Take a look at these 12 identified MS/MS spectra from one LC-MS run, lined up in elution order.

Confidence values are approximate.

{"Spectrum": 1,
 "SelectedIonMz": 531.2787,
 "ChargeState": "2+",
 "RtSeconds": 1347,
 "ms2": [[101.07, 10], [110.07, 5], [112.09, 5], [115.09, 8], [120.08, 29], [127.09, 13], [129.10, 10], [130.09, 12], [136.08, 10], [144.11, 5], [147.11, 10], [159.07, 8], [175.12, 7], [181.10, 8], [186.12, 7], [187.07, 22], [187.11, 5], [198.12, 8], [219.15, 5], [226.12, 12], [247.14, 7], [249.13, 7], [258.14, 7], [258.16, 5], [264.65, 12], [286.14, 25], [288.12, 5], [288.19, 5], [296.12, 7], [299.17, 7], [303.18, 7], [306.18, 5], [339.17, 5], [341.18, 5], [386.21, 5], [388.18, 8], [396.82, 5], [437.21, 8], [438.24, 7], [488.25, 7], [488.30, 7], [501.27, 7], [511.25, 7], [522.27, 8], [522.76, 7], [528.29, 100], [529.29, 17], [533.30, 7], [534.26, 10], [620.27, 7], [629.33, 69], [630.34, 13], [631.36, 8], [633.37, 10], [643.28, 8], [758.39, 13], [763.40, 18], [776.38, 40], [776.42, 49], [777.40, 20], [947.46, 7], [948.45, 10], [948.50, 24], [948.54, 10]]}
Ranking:
  ADVFTPQAGR (prob. 0.95)
Modifications: none
Elemental formula: C46H72N14O15
Precursor error: +11.9 ppm
Share of listed intensity explained: 40%
Order not fixed by the main ion series: A1-D2, P6-Q7, A8-R10
Peak labels: y3 +AGR (303.18) | y5 +PQ (528.29) | y5^2 (264.65) | y6 +T (629.33) | y8^2 +VF (438.24) | b2 +AD (187.07) | b3 +V (286.14) | b5 +FT (534.26) | y7-H2O (758.39) | a2 (159.07) | precursor-H2O^2 (522.27) | precursor-NH3^2 (522.76) | imm Q (101.07) | imm R-NH3 (112.09) | imm F (120.08)

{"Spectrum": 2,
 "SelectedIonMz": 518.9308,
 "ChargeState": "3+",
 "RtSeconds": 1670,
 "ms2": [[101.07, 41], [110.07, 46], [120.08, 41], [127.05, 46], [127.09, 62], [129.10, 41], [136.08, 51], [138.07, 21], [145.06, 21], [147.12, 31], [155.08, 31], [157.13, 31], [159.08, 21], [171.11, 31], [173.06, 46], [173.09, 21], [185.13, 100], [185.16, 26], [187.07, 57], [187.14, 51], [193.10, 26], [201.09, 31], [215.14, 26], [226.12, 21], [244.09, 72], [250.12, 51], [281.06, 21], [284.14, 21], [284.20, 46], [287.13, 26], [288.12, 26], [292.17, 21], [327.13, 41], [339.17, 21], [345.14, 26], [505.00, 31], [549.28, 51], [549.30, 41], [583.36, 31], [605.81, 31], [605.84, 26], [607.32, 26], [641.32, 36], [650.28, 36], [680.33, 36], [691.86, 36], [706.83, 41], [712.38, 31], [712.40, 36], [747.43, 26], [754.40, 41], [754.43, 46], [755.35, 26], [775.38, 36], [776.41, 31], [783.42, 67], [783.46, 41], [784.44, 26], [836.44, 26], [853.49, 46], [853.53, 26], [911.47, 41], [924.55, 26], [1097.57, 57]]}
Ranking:
  GDATLGEGAAESLHVK (prob. 0.90)
Modifications: none
Elemental formula: C65H107N19O25
Precursor error: +1.3 ppm
Share of listed intensity explained: 26%
From protein: Fructose-bisphosphate aldolase (F8388_000689, A0A7J6E5J2)
Species: Cannabis sativa
Order not fixed by the main ion series: G1-D2, G6-A9, S12-K16
Peak labels: y5 (583.36) | y6 +E (712.40) | y7 +A (783.42) | y11 (1097.57) | y11^2 (549.28) | y12^2 +L (605.81) | y14^2 +AT (691.86) | b2 +GD (173.06) | b3 +A (244.09) | b4 +T (345.14) | y1-H2O (129.10) | b4-H2O (327.13) | a2 (145.06) | imm H (110.07)

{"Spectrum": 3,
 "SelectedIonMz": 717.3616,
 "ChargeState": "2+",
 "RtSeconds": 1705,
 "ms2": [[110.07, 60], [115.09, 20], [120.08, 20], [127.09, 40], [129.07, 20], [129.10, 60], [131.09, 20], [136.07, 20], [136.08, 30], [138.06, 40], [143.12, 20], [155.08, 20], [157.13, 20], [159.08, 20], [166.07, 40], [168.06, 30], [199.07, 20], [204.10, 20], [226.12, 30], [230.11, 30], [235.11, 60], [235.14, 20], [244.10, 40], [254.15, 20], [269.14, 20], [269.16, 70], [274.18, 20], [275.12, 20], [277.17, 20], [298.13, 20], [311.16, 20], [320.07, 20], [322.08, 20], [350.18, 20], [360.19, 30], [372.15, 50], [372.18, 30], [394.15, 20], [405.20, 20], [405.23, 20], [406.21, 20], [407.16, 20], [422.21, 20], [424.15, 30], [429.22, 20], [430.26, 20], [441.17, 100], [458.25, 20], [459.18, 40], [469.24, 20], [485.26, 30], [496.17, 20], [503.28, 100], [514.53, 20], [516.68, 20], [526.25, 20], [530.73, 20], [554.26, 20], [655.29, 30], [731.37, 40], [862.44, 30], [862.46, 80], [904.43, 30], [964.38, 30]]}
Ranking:
  NEQSIPVYPHHL (prob. 0.98)
Modifications: none
Elemental formula: C65H96N18O19
Precursor error: -0.9 ppm
Share of listed intensity explained: 31%
Order not fixed by the main ion series: N1-Q3, P6-Y8, H11-L12
Peak labels: y2 +HL (269.16) | y3 +H (406.21) | y4 +P (503.28) | y7 +PVY (862.46) | b3 +NEQ (372.15) | b4 +S (459.18) | y4-H2O (485.26) | b4-H2O (441.17) | b5-H2O (554.26) | PVY internal (360.19) | imm H (110.07)

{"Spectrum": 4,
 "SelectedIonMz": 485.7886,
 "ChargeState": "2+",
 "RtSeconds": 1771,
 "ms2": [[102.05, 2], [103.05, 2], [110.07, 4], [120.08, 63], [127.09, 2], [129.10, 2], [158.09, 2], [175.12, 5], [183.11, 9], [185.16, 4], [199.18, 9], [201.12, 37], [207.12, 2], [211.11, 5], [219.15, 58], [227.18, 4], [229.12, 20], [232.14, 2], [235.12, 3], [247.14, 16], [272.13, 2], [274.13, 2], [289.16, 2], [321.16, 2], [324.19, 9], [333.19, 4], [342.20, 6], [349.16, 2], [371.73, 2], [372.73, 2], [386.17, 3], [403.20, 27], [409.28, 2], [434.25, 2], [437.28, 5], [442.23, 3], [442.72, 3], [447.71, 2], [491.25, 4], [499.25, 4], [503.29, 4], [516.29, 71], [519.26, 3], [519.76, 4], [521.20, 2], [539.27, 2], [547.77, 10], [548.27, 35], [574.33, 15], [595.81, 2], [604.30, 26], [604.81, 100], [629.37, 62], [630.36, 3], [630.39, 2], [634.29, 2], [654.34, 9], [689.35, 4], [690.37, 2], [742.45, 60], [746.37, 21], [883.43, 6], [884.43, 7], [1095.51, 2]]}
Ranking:
  EVLLLNNR (prob. 0.99)
Modifications: none
Elemental formula: C42H75N13O13
Precursor error: +2.0 ppm
Share of listed intensity explained: 42%
From protein: Uncharacterized protein (G4B88_022260, A0A7J6EE95)
Species: Cannabis sativa
Order not fixed by the main ion series: E1-V2
Peak labels: y1 +R (175.12) | y2 +N (289.16) | y3 +N (403.20) | y4 +L (516.29) | y5 +L (629.37) | y6 +L (742.45) | y6^2 (371.73) | b2 +EV (229.12) | b3 +L (342.20) | y1-NH3 (158.09) | y2-NH3 (272.13) | y3-NH3 (386.17) | y4-NH3 (499.25) | b3-H2O (324.19) | b4-H2O (437.28) | a1 (102.05) | a2 (201.12) | LL-CO internal (199.18) | LL internal (227.18)
Probably co-isolated: FVIGGPHGDAGLTGR, charge 3, m/z 485.26; its peaks: y2 (232.14) | b2 (247.14) | y3 (333.19) | y5 (503.29) | y6 (574.33) | y7 (689.35) | y9 (883.43)

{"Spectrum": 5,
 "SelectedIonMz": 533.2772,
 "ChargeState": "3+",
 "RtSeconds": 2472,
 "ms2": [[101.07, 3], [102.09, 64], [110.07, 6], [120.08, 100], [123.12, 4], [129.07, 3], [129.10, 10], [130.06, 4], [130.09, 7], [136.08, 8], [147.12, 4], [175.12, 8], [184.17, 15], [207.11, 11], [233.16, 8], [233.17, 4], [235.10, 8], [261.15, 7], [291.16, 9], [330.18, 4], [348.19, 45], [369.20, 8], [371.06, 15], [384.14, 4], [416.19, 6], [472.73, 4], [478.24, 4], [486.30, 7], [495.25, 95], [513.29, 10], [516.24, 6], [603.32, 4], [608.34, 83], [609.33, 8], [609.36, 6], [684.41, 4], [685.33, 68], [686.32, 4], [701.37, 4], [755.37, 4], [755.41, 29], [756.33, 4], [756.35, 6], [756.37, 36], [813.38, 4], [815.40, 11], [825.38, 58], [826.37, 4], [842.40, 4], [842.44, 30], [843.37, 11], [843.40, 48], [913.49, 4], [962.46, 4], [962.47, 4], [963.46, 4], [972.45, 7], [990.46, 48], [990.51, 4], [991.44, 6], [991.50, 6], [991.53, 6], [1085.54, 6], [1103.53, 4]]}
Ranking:
  NRLEGDASFLFGSGK (prob. 0.99)
Modifications: none
Elemental formula: C70H108N20O23
Precursor error: +12.6 ppm
Share of listed intensity explained: 72%
Order not fixed by the main ion series: N1-R2, L3-E4, G5-D6, S13-G14
Peak labels: y1 +K (147.12) | y3 +SG (291.16) | y4 +G (348.19) | y5 +F (495.25) | y6 +L (608.34) | y7 +F (755.41) | y8 +S (842.44) | y9 +A (913.49) | y11 +GD (1085.54) | b2^2 +NR (136.08) | b4 +LE (513.29) | b6 +GD (685.33) | b7 +A (756.37) | b8 +S (843.40) | b9 +F (990.46) | y1-H2O (129.10) | y1-NH3 (130.09) | y4-H2O (330.18) | y5-NH3 (478.24) | y7-H2O^2 (369.20) | b8-H2O (825.38) | b8-NH3 (826.37) | b9-H2O (972.45) | a8 (815.40) | a9 (962.47) | imm F (120.08)

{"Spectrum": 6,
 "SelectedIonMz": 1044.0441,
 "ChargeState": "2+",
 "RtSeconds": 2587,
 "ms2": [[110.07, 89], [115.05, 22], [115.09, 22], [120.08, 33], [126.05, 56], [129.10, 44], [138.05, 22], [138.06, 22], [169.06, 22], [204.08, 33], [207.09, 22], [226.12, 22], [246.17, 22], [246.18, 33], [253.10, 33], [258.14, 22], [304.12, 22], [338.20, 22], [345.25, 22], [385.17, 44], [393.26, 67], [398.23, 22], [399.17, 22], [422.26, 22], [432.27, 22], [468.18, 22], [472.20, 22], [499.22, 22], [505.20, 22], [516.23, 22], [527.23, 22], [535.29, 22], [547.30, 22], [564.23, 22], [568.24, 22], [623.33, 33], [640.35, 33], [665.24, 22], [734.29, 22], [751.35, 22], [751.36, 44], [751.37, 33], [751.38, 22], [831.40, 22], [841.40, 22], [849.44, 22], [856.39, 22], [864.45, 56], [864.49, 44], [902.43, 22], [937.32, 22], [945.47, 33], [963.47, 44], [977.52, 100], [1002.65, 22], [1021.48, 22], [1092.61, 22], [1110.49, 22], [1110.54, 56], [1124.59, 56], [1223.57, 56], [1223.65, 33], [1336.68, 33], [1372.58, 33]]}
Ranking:
  GLLHSDQILFNGGSTDSVVK (prob. 0.90)
Modifications: none
Elemental formula: C91H147N25O31
Precursor error: +2.0 ppm
Share of listed intensity explained: 30%
Order not fixed by the main ion series: G1-Q7, G12-T15, V19-K20
Peak labels: y2 +VK (246.18) | y3 +V (345.25) | y4 +S (432.27) | y5 +D (547.30) | y9 (849.44) | y10 +N (963.47) | y11 +F (1110.54) | y12 +L (1223.65) | b7 (751.37) | b8 +I (864.45) | b10 +LF (1124.59) | y1-H2O (129.10) | y9-H2O (831.40) | y10-H2O (945.47) | HSDQ internal (468.18) | imm H (110.07)

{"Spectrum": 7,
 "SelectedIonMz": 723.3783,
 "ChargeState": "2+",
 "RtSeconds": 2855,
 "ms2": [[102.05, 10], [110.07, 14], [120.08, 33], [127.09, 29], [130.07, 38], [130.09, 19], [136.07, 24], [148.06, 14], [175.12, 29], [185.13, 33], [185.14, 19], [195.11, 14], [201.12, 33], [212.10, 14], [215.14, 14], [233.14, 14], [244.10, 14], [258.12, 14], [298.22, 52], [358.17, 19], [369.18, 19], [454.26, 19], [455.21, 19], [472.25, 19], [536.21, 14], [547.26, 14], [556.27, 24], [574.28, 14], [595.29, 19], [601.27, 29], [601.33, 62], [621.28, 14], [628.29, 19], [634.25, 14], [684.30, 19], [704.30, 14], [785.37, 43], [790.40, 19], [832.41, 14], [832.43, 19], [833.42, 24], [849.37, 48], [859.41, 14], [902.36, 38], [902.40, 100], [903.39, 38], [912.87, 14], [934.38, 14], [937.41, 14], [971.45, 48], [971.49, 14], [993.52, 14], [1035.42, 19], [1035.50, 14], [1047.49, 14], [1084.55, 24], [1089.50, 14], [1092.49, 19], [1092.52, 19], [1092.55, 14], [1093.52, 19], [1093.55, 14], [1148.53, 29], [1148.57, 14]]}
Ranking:
  ALLLWTM(ox)EPAER (prob. 0.90)
Modifications: oxidation on M7
Elemental formula: C65H104N16O19S
Precursor error: +2.5 ppm
Share of listed intensity explained: 15%
Order not fixed by the main ion series: A1-L2, L4-W5, T6-E8, P9-E11
Peak labels: y1 +R (175.12) | y4 +PAE (472.25) | y7 +TM(ox)E (849.37) | y9 +LW (1148.53) | b2 +AL (185.13) | b3 +L (298.22) | y3-NH3 (358.17)

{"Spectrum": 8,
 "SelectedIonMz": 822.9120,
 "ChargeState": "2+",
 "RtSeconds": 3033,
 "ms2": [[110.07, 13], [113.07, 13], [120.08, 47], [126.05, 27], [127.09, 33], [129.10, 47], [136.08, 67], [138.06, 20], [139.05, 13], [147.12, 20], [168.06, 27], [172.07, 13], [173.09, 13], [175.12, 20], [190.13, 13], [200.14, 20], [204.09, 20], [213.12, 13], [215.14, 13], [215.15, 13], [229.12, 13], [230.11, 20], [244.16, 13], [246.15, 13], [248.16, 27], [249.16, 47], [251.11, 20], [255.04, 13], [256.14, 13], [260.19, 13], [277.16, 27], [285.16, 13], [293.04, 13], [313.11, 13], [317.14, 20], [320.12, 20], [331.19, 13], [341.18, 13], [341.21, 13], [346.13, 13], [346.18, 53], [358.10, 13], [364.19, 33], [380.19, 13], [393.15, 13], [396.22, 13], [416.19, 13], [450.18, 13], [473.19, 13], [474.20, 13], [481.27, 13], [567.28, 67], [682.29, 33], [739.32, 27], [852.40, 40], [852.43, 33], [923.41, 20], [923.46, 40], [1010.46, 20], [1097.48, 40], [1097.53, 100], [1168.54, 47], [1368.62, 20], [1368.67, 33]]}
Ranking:
  LYSIASSALGDFGDTK (prob. 0.99)
Modifications: none
Elemental formula: C73H113N17O26
Precursor error: +3.1 ppm
Share of listed intensity explained: 45%
Order not fixed by the main ion series: L1-Y2, G10-D11, F12-D14
Peak labels: y1 +K (147.12) | y2 +T (248.16) | y5 +FGD (567.28) | y7 +GD (739.32) | y8 +L (852.40) | y9 +A (923.46) | y10 +S (1010.46) | y11 +S (1097.53) | y12 +A (1168.54) | y14 +SI (1368.67) | b2 +LY (277.16) | b3 +S (364.19) | b3-H2O (346.18) | a2 (249.16) | imm F (120.08) | imm Y (136.08)

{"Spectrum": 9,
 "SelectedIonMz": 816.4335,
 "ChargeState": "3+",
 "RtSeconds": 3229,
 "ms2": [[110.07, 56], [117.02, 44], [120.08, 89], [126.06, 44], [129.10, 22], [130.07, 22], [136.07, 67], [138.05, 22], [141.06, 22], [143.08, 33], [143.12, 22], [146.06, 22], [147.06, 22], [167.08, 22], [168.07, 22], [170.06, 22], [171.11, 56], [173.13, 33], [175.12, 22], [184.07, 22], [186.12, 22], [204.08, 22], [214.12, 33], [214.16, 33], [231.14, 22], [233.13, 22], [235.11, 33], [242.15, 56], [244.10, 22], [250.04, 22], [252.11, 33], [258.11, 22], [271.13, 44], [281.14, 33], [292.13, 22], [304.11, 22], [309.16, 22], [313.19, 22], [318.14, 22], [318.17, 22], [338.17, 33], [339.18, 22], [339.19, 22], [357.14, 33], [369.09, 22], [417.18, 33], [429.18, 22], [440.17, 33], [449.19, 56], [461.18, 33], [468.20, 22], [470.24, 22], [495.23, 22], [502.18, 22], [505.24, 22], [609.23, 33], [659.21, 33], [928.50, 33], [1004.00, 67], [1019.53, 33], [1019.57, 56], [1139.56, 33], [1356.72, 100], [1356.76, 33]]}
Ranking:
  VAAAQYASDTISLHNIVQNIYR (prob. 0.90)
Modifications: none
Elemental formula: C108H171N31O34
Precursor error: +7.4 ppm
Share of listed intensity explained: 25%
Order not fixed by the main ion series: V1-A2, Y6-I11, S12-H14, N15-Y21
Peak labels: y1 +R (175.12) | y8 (1019.57) | y11 +SLH (1356.76) | y17^2 (1004.00) | b2 +VA (171.11) | b3 +A (242.15) | b4 +A (313.19) | a2 (143.12) | a3 (214.16) | AAA internal (214.12) | imm H (110.07) | imm Y (136.07)

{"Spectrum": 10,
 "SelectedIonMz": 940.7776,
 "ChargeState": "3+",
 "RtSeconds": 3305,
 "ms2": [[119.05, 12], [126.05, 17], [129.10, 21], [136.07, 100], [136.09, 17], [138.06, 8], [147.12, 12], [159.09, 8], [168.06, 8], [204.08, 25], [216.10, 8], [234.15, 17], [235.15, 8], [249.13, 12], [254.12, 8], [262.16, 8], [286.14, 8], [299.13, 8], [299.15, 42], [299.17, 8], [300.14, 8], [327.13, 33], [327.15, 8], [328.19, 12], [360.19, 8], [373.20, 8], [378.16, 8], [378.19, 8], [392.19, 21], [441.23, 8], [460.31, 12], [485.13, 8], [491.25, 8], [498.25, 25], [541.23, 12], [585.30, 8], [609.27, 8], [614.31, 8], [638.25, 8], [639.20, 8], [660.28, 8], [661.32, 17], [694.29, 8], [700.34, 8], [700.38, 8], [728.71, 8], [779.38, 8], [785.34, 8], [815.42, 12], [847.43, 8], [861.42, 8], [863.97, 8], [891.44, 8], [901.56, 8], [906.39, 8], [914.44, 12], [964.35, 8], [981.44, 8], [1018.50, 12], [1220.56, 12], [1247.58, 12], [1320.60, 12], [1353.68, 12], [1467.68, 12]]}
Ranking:
  YYVDLMNRQGLFTSDQDLYTYSK (prob. 0.90)
Modifications: none
Elemental formula: C127H186N30O41S
Precursor error: -0.1 ppm
Share of listed intensity explained: 40%
Order not fixed by the main ion series: V3-D4, L5-M6, N7-L11, T13-L18, T20-Y21, S22-K23
Peak labels: y2 +SK (234.15) | y4 +TY (498.25) | y5 +Y (661.32) | y11 (1320.60) | y12 +F (1467.68) | y17^2 (1018.50) | y21^2 (1247.58) | b2 +YY (327.13) | b4 +VD (541.23) | b6 +LM (785.34) | b11 (1353.68) | y1-H2O (129.10) | VDL internal (328.19) | DLY internal (392.19) | imm Y (136.07)

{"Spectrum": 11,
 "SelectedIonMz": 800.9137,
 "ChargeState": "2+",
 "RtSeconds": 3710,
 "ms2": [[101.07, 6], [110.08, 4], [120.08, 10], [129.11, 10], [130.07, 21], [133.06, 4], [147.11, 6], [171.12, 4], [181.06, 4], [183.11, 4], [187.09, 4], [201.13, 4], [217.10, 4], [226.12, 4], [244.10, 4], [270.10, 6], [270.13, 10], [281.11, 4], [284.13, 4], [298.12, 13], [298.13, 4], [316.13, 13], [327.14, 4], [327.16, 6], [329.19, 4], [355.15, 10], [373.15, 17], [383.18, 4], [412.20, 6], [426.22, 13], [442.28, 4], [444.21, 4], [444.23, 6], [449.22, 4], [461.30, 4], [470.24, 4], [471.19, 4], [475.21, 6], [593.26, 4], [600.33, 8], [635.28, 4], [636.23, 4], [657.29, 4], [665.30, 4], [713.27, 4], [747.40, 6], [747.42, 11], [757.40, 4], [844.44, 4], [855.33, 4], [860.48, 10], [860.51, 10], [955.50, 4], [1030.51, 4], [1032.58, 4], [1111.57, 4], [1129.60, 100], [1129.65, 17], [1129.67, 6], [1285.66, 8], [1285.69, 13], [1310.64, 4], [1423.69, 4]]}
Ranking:
  EWGVPGDLFGTLPGR (prob. 0.90)
Modifications: none
Elemental formula: C74H109N19O21
Precursor error: +5.2 ppm
Share of listed intensity explained: 42%
Order not fixed by the main ion series: E1-W2, P5-D7, F9-T11, L12-R15
Peak labels: y4 (442.28) | y7 +FGT (747.42) | y8 +L (860.51) | y11 +PGD (1129.60) | y13 +GV (1285.69) | b2 +EW (316.13) | b3 +G (373.15) | y11-H2O (1111.57) | b2-H2O (298.12) | b3-H2O (355.15) | imm F (120.08)

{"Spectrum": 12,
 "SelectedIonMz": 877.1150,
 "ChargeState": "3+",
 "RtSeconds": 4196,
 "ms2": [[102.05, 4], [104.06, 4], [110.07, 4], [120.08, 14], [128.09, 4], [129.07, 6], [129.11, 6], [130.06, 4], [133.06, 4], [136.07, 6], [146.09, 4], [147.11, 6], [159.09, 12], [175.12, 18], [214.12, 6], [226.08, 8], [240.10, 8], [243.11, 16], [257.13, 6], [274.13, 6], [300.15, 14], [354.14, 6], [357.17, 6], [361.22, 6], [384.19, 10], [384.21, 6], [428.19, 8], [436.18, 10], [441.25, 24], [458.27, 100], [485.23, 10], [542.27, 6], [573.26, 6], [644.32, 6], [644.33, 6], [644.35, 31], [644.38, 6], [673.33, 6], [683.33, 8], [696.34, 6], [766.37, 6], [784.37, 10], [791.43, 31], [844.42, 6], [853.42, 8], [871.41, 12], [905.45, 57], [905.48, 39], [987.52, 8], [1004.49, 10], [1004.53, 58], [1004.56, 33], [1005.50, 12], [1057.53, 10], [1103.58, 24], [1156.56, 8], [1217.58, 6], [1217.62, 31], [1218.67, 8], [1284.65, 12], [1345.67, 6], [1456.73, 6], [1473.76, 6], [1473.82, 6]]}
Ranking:
  LADPSQATSWVQQNVVNFWPSVR (prob. 0.99)
Modifications: none
Elemental formula: C119H177N33O35
Precursor error: +5.6 ppm
Share of listed intensity explained: 59%
Order not fixed by the main ion series: L1-D3, P4-A7, T8-S9, W10-V11, S21-V22
Peak labels: y1 +R (175.12) | y3 +SV (361.22) | y4 +P (458.27) | y5 +W (644.35) | y6 +F (791.43) | y7 +N (905.45) | y8 +V (1004.53) | y9 +V (1103.58) | y10 +N (1217.62) | y12 +QQ (1473.76) | b3 +LAD (300.15) | b7 (683.33) | b9 +TS (871.41) | b11 +WV (1156.56) | y4-NH3 (441.25) | y8-NH3 (987.52) | y12-NH3 (1456.73) | b8-H2O (766.37) | b9-H2O (853.42) | QN internal (243.11) | imm F (120.08) | imm W (159.09)

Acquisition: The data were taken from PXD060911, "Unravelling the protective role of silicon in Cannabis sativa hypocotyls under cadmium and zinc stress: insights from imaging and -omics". Sample organism: Cannabis sativa. About 50 mg hypocotyl lysed (PreOmics iST), homogenized, sequentially extracted into 3 cell wall protein fractions, Bradford quantified, 50 µg digested (iST); nanoLC (Eksigent NanoLC-425) coupled to TripleTOF 6600+. Proteins were subjected to digestion with trypsin. Mass spectrometer: TripleTOF 6600. Fragmentation method: CID.